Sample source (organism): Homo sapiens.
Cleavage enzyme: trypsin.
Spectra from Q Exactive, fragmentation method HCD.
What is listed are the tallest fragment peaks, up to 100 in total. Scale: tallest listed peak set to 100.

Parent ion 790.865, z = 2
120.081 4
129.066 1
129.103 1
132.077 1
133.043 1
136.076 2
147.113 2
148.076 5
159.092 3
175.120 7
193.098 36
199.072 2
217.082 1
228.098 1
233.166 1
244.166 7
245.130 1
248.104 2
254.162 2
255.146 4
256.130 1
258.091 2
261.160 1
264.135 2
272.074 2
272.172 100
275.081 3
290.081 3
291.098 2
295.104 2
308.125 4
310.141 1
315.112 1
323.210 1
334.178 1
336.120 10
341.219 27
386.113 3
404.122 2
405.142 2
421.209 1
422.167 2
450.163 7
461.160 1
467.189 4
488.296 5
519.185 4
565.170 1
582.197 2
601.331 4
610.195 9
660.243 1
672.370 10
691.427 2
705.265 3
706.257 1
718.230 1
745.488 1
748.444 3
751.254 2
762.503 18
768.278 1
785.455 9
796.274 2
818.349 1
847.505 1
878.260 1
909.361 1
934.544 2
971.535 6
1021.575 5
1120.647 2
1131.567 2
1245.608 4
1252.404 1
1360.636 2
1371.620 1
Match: [Carbamidomethyl]-YDNC[Carbamidomethyl]WLALTDPR (prob. 90%)
Species: Homo sapiens | Neutral mass: 1579.715 Da | Order not shown by the fragments: L8-D10
Annotated peaks: 133.04 [immonium C(cam)]; 136.08 [immonium Y]; 159.09 [immonium W]; 175.12 [y1]; 193.10 [a1]; 199.07 [int TD-18]; 217.08 [int TD]; 254.16 [y2-18]; 255.15 [y2-17]; 272.17 [y2]; 275.08 [int NC[Carbamidomethyl]]; 308.13 [a2]; 336.12 [b2]; 422.17 [a3]; 450.16 [b3]; 461.16 [int NC[Carbamidomethyl]W]; 582.20 [a4]; 601.33 [y5]; 610.20 [b4]; 672.37 [y6]; 768.28 [a5]; 785.46 [y7]; 796.27 [b5]; 909.36 [b6]; 971.54 [y8]; 1131.57 [y9]; 1245.61 [y10]; 1360.64 [y11]